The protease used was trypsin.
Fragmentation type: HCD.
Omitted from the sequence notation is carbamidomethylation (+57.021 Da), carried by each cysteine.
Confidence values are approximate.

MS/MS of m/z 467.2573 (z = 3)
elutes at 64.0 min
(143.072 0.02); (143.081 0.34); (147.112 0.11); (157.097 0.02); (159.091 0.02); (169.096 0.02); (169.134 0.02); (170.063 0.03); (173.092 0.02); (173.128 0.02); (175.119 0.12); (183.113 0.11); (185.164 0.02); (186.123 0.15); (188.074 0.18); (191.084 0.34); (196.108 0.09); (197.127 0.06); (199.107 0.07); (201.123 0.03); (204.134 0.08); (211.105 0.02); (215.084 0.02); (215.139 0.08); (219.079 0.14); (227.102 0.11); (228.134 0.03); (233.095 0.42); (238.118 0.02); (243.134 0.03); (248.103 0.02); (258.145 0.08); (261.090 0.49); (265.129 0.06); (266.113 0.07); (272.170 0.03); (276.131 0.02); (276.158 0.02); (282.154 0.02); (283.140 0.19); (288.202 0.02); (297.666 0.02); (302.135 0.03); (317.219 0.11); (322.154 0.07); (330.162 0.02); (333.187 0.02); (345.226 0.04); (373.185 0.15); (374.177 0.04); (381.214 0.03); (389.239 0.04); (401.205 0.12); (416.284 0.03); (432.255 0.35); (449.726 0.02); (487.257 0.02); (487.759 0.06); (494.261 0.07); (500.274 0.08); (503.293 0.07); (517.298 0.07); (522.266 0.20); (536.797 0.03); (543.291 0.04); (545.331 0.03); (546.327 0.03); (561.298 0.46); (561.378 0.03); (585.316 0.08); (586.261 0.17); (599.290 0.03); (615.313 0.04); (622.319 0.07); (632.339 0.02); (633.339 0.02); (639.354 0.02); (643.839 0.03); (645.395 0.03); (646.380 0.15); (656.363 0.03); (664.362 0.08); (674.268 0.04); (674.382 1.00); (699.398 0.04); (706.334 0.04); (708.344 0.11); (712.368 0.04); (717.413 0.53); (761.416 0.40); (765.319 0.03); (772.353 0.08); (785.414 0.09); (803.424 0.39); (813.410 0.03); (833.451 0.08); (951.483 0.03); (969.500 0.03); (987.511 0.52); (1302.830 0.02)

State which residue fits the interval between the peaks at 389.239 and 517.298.
Measured gap 128.059 versus residue mass 128.059: a match to glutamine (Q).

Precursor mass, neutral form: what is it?
By the relation M = (m/z − 1.00728) × 3, M is 1398.750 Da.

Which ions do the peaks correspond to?
147.112: y(1), 276.158: y(2), 389.239: y(3), 517.298: y(4), 664.362: y(5), 761.416: y(6), 381.214: y(6)^2, 987.511: y(8), 494.261: y(8)^2, 643.839: y(11)^2, 228.134: b(2), 639.354: b(6), 258.145: y(2)-H2O, 500.274: y(4)-NH3, 969.500: y(8)-H2O, 211.105: b(2)-NH3, 622.319: b(6)-NH3

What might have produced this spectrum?
LNGKPEPFQLEK
Match confidence: 99%
Looks chimeric with: MELESAVR/2 at m/z 467.74, with 175.119: y(1), 261.090: b(2), 345.226: y(3), 432.255: y(4), 561.298: y(5), 674.382: y(6), 803.424: y(7)